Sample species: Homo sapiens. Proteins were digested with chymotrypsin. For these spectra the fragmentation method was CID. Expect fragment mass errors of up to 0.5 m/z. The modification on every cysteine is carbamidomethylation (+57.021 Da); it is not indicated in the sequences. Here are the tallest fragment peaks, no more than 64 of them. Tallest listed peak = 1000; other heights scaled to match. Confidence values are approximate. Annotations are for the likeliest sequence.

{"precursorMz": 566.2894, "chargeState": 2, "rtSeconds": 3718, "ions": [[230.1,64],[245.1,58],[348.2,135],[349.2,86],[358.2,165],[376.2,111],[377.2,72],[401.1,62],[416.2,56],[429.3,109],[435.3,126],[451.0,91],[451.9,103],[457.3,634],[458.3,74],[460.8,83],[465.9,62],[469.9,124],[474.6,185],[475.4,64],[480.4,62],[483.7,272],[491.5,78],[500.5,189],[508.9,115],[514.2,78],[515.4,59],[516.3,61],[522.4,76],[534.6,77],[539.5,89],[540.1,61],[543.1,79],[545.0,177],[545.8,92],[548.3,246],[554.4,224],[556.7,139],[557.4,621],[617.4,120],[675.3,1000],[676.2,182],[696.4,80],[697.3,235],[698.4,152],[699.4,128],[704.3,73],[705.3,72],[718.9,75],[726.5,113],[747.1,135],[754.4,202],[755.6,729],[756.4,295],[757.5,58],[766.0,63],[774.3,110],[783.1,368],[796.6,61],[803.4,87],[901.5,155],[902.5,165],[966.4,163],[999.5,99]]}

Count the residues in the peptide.
A total of 10 residues.

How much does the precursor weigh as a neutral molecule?
Computed: 1130.564 Da. Method: (m/z − 1.00728) × 2.

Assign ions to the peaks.
675.3 = y6; 774.3 = y7 +V; 245.1 = b2 +MI; 358.2 = b3 +I; 457.3 = b4 +V; 554.4 = b5 +P; 999.5 = b9; 429.3 = a4; 557.4 = precursor-H2O++; 458.3 = b4 isotope; 676.2 = y6 isotope

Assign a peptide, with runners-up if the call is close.
1. MIIVPTDTQN (good, 95%)

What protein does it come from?
Alpha-1-antichymotrypsin (SERPINA3, P01011), residues 401 to 410.

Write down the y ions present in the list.
y6 and y7.

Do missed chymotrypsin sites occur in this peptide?
None.

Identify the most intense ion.
m/z 675.3: y6, the last 6 residues (PTDTQN), charge 1+.